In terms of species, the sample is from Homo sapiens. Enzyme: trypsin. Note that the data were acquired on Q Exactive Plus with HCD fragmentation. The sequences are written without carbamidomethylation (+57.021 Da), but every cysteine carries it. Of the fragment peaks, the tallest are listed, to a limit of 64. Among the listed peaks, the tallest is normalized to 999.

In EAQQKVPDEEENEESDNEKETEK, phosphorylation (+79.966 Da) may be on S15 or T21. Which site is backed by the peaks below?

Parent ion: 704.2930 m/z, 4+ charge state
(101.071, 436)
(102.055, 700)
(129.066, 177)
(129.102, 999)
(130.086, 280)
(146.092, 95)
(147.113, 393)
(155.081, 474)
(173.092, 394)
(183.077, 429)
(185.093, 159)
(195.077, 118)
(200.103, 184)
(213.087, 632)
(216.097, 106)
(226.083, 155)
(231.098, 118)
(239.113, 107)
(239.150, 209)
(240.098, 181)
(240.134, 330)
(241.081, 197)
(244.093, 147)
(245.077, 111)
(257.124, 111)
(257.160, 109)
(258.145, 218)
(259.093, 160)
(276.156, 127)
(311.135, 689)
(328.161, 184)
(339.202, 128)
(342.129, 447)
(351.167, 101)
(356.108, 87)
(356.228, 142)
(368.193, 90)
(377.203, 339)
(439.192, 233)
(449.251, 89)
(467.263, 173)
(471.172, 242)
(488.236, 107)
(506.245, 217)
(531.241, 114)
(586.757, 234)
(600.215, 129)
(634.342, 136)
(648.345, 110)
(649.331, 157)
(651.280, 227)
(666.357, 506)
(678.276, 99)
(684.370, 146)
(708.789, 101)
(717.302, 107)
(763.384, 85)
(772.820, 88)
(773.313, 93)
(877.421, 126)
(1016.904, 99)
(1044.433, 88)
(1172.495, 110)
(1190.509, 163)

Evidence: y3 at 377.203, y4 at 506.245 and y5 at 634.342. Fits S15. Does not fit T21. The site turns out to be S15: EAQQKVPDEEENEES[Phospho]DNEKETEK.

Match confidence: confident, 99%
Peak labels: 101.071 immonium Q | 102.055 a1 | 129.102 y1-H2O | 130.086 y1-NH3 | 147.113 y1 | 173.092 a2 | 183.077 b2-H2O | 258.145 y2-H2O | 276.156 y2 | 311.135 b3-H2O | 328.161 internal-AQQ | 342.129 internal-PDE | 356.228 internal-QKV | 377.203 y3 | 439.192 b4-H2O | 471.172 internal-PDEE | 488.236 y4-H2O | 506.245 y4 | 531.241 y9-H3PO4^2+ | 600.215 internal-PDEEE | 634.342 y5 | 666.357 b6-H2O | 684.370 b6 | 717.302 y12-H3PO4^2+ | 763.384 y6 | 877.421 y7 | 1016.904 y17-H3PO4^2+ | 1190.509 y10-H3PO4